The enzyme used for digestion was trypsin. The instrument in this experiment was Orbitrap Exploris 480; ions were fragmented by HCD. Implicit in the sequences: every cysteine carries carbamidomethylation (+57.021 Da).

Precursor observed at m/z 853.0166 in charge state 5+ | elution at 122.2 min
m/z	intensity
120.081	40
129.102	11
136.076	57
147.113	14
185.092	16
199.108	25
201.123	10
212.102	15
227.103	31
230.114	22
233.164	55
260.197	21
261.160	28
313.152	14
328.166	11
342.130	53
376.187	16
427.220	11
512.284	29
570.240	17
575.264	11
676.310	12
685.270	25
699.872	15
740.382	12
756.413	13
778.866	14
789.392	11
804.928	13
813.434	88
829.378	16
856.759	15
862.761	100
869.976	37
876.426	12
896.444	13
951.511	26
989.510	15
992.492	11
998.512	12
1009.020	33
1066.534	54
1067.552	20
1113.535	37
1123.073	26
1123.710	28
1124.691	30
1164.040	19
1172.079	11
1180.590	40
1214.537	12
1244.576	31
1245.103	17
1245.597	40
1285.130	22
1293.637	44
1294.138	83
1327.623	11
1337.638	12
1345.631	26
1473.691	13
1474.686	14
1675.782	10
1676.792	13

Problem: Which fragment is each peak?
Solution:
m/z 147.113: y1 +K
m/z 260.197: y2 +L
m/z 512.284: y4 +HD
m/z 699.872: y12++
m/z 756.413: y13++ +L
m/z 813.434: y14++ +N
m/z 869.976: y15++ +I
m/z 951.511: y16++ +Y
m/z 1009.020: y17++ +D
m/z 1066.534: y18++ +D
m/z 1123.073: y19++ +I
m/z 1180.590: y20++ +D
m/z 1245.103: y21++ +E
m/z 1293.637: y22++ +P
m/z 862.761: y22+++
m/z 896.444: y23+++ +T
m/z 261.160: b2 +IF
m/z 376.187: b3 +D
m/z 998.512: b8
m/z 1113.535: b9 +D
m/z 1244.576: b10 +M
m/z 1345.631: b11 +T
m/z 1473.691: b12 +Q
m/z 1675.782: b14 +TT
m/z 129.102: y1-H2O
m/z 804.928: y14-NH3++
m/z 1172.079: y20-NH3++
m/z 1285.130: y22-NH3++
m/z 1327.623: b11-H2O
m/z 778.866: b13-H2O++
m/z 233.164: a2
m/z 199.108: internal-TP
m/z 201.123: internal-SL
m/z 212.102: internal-TQ-H2O
m/z 227.103: internal-PE
m/z 230.114: internal-TQ
m/z 342.130: internal-PED
m/z 570.240: internal-PEDID
m/z 685.270: internal-PEDIDD
m/z 120.081: Imm-F
m/z 136.076: Imm-Y
m/z 1245.597: y21++ isotope
m/z 1294.138: y22++ isotope
m/z 1474.686: b12 isotope
m/z 1676.792: b14 isotope

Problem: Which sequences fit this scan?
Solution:
- IFDFARFTDMTQTTPEDIDDYINLTRINSLSDHDLK | confident

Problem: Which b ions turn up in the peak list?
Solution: b2, b3, b8, b9, b10, b11, b12 and b14.